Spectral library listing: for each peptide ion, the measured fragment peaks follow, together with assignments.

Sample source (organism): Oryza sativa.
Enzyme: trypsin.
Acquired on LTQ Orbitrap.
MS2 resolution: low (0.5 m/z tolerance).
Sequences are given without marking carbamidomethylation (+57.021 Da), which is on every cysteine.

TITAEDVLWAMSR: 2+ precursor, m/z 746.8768
262.04 13 y2
307.12 13
393.25 34 y3
424.29 12
464.34 68 y4
498.26 12 b5-18
537.54 21
547.30 12
572.22 13
573.36 14
599.36 18
600.27 16
617.55 21
629.30 12
635.83 15
639.76 33 y11^2
650.26 100 y5
653.77 33
654.59 66
665.35 21
675.85 13
680.47 15
687.73 12
703.04 21
711.81 16
712.53 57
717.45 31
728.97 28
729.82 34
730.64 29
732.72 25
735.59 13
763.27 49 y6
785.87 17
814.38 12
825.37 42
846.70 19
873.65 72
874.60 40
875.71 22
896.32 25
897.01 17
907.22 13
910.29 13
927.27 15
936.55 12
951.84 12
952.91 68
959.75 12
977.63 18 y8
987.62 12
988.75 12
1010.91 14
1011.54 33 b9-18
1029.40 38 b9
1037.46 13
1046.09 13
1082.48 24 b10-18
1106.50 12 y9
1131.07 13
1149.41 19
1159.63 14 y10-18
1231.01 28
1278.70 22 y11
How sure: 0.99

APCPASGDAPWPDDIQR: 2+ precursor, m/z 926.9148
329.23 13 b3
416.25 12 y3
427.38 7
428.38 5
497.15 5 b5
531.32 24 y4
588.17 6
641.01 4
685.59 4
738.09 9 b8-18
743.35 90 y6
744.41 28 y6+i
756.32 45 b8
757.13 12 b8+i
763.18 44 y14^2
763.84 8
786.93 6
799.09 5
809.29 11 b9-18
810.60 5
827.17 24 b9
828.27 5 b9+i
842.80 32 y15^2
843.42 24
844.12 7
859.03 6
882.63 7
891.63 24 y16^2
892.35 6
907.04 5
908.87 4
909.73 8
918.11 9 prec-18^2
1016.57 6
1026.44 100 y8
1027.51 76 y8+i
1032.17 5
1081.86 5
1082.52 5 a11
1091.84 6
1092.65 9
1097.45 91 y9
1098.55 40 y9+i
1110.27 35 b11
1111.39 17 b11+i
1207.19 4
1212.71 13 y10
1239.97 4
1269.46 19 y11
1270.42 14 y11+i
1271.64 6
1297.60 8
1322.31 10 b13
1323.54 11
1356.44 8 y12
1357.10 6
1357.78 7
1437.37 11 b14
1438.51 16
1506.72 6 y14-18
1524.81 50 y14
1525.71 32 y14+i
1678.66 4 b16
1684.74 6 y15
How sure: 0.99

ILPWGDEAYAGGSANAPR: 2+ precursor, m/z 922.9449
272.17 2 y2
343.22 1 y3
457.34 1
528.36 3 y5
615.47 2
672.48 3 y7
729.41 8 y8
730.48 1 y8+i
800.58 10 y9
801.56 3 y9+i
810.04 100 y16^2
811.16 2
866.56 2 y17^2
882.41 2 b8
890.19 1
905.37 2
963.40 5 y10
1034.44 2
1045.41 6 b9
1116.39 6 b10
1117.49 2 b10+i
1163.39 2
1173.35 1
1230.29 2
1278.61 1
1317.63 2
1335.54 3 y14
1502.57 2
1521.65 1
1555.91 1
1556.60 2
1573.37 3
1574.57 2
1618.74 1
How sure: 0.99

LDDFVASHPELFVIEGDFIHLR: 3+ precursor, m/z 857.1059
425.15 26 y3
485.14 15
538.38 19 y4
550.47 36 y9^2
654.63 13
685.33 85 y5
686.11 69
712.28 19
732.96 15
733.78 25
735.81 21 b13^2
740.07 12
742.41 48
743.23 17
752.37 41
753.09 16
775.14 14
781.30 16 y20^3
784.39 14
789.24 17
789.99 18
790.64 25
792.62 14 b14^2
800.85 26
807.74 23
819.95 19
839.31 40
840.17 16
843.28 47 y14^2
844.50 25
885.58 18 b16^2 or b8
903.01 15
911.37 13 y15^2
912.13 26
943.80 13
955.17 22 y16^2
981.96 16
986.43 82 y8
987.15 14
987.76 22
990.92 93 y17^2
991.60 21
1028.12 14
1029.81 22
1039.91 20
1040.66 67
1058.46 19
1077.41 20
1084.49 12
1099.01 21
1099.75 36 y9
1100.71 17 y9+i
1111.14 21
1128.03 100
1128.94 26
1142.29 18
1198.16 12 b21^2
1198.84 30 y10
1199.73 14 y10+i
1224.48 18 b11
1309.78 12
1371.98 24
1384.58 19
1470.51 30
How sure: 0.99